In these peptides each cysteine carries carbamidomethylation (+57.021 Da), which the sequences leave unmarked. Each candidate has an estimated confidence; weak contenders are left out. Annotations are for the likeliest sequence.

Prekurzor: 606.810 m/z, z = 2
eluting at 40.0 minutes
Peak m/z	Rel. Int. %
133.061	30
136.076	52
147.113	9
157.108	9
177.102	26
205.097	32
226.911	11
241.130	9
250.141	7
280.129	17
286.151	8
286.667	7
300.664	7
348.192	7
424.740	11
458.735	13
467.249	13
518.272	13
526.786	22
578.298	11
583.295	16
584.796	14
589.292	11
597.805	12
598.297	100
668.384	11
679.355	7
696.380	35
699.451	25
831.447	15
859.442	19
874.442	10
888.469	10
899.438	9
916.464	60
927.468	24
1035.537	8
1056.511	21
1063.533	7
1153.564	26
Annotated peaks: 133.06 = y(2), 136.08 = immonium Y, 177.10 = GF-CO internal, 205.10 = GF internal, 280.13 = y(3), 286.15 = b(2), 300.66 = b(5)++, 458.74 = b(8)-NH3++, 467.25 = b(8)++, 583.30 = b(5)-NH3, 597.81 = prec-H2O++, 598.30 = prec-NH3++, 696.38 = b(6)-NH3, 859.44 = b(7)-NH3, 916.46 = b(8)-NH3, 927.47 = y(9), 1056.51 = y(10), 1063.53 = b(9)-NH3
Proposed peptide: RQ[+0.9840]GRTLYGFGG - 99%
PTMs: deamidation on Q2; Formula: C53H81N17O16; Calculated mass: 1211.6047 Da; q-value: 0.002; Observed mass: 1211.605 Da; Stretches of unproven order: G3-T5, L6-G8

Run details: Cleaved with trypsin. MS instrument: Orbitrap Exploris 480 | fragmentation: HCD.